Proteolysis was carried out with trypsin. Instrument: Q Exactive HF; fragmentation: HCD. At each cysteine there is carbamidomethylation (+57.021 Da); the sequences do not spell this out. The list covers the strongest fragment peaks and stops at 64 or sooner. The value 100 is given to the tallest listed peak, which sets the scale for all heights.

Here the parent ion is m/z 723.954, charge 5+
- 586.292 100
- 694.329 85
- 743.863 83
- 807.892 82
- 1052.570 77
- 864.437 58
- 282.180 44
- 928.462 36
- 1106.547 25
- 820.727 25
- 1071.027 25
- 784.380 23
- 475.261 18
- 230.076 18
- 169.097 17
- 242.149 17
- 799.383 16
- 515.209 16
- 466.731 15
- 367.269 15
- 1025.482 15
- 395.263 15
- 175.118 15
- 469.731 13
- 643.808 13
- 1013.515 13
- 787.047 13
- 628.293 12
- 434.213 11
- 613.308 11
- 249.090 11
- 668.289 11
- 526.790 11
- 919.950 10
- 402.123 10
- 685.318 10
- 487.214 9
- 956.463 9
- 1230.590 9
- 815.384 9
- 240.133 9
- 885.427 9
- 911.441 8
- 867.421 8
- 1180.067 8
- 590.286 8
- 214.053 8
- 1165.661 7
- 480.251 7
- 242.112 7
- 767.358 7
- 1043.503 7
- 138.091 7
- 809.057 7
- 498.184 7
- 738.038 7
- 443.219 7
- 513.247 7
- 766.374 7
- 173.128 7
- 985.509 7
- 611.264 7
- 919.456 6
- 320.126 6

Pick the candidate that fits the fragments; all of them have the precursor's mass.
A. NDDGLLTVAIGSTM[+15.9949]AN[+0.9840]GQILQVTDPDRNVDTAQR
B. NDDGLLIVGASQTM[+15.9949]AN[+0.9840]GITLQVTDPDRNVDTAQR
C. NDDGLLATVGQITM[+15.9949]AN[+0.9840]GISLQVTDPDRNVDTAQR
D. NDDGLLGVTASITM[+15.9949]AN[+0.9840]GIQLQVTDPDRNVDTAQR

The answer is D, NDDGLLGVTASITM[+15.9949]AN[+0.9840]GIQLQVTDPDRNVDTAQR.

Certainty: 0.99
Assignments: 175.118 [y1]; 475.261 [y4]; 590.286 [y5]; 480.251 [y8++]; 586.292 [y10++]; 643.808 [y11++]; 694.329 [y12++]; 743.863 [y13++]; 807.892 [y14++]; 864.437 [y15++]; 928.462 [y16++]; 1013.515 [y18++]; 1071.027 [y19++]; 1106.547 [y20++]; 738.038 [y20+++]; 1180.067 [y21++]; 787.047 [y21+++]; 1230.590 [y22++]; 820.727 [y22+++]; 230.076 [b2]; 402.123 [b4]; 515.209 [b5]; 628.293 [b6]; 685.318 [b7]; 784.380 [b8]; 885.427 [b9]; 956.463 [b10]; 1043.503 [b11]; 799.383 [y14-NH3++]; 919.456 [y16-H2O++]; 919.950 [y16-NH3++]; 498.184 [b5-NH3]; 611.264 [b6-NH3]; 668.289 [b7-NH3]; 766.374 [b8-H2O]; 767.358 [b8-NH3]; 867.421 [b9-H2O]; 1025.482 [b11-H2O]; 487.214 [a5]; 242.149 [internal-IQ]; 249.090 [internal-TM[+15.9949]]; 320.126 [internal-TM[+15.9949]A]